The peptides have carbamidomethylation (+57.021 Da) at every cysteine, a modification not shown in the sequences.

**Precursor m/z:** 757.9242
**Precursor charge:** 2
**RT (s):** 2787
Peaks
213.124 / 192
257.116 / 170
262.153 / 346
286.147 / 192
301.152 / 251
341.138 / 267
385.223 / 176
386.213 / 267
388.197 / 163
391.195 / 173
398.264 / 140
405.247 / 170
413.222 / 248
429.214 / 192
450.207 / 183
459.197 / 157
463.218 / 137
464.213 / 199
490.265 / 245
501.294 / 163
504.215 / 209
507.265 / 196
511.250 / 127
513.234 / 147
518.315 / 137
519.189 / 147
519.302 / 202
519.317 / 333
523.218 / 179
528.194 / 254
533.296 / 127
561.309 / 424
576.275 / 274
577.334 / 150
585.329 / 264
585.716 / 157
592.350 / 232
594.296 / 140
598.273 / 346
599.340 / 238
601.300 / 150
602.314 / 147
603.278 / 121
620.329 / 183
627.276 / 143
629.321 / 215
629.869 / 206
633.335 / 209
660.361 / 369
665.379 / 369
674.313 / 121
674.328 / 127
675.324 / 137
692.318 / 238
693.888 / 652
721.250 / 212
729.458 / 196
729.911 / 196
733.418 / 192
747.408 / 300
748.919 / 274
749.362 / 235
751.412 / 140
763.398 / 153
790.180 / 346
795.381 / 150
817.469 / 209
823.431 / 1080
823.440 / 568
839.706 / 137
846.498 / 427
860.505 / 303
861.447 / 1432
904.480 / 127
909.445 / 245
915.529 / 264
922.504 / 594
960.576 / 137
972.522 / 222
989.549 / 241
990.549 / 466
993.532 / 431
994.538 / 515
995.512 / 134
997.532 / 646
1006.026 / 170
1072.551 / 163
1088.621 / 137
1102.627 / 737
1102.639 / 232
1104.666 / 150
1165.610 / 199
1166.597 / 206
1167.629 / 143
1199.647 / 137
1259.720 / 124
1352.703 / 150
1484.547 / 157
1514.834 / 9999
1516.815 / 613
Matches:
1) GAGAGVLKDIDLMVR | secure
Modifications: none | Error: +3.4 ppm | Backbone bonds with an ion: 8 of 14 | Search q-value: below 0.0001 | Source protein: tRNA-dihydrouridine synthase (dusB, A0A3M7L5S2) | Location: 111-125 | Measured neutral mass: 1513.834 Da | Residues the ladder does not order: G1-A2, G5-V6, D9-I10, L12-R15
Fragment assignments: 518.315 (y4); 633.335 (y5); 861.447 (y7); 989.549 (y8); 1102.627 (y9); 629.869 (y11²⁺); 665.379 (y12²⁺); 693.888 (y13²⁺); 413.222 (b6); 997.532 (b11); 388.197 (y3-NH3); 501.294 (y4-NH3); 972.522 (y8-NH3); 592.350 (y10-H2O²⁺); 751.412 (b9-H2O); 490.265 (b11-H2O²⁺); 748.919 (prec-H2O²⁺); 1514.834 (prec)
Probable second peptide in the scan: WLEEIILSEEKK [z=2] - 429.214 (b3); 533.296 (y4); 846.498 (y7); 1088.621 (y9)

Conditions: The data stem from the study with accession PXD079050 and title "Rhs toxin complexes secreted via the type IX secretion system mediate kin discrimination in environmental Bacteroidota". Material from Chryseobacterium nematophagum was analysed. Sample details: material: culture supernatant (secreted proteins); time: overnight culture; extract: TCA precipitation. The peptides come from proteins digested with trypsin. Measurements were performed with timsTOF HT as the instrument.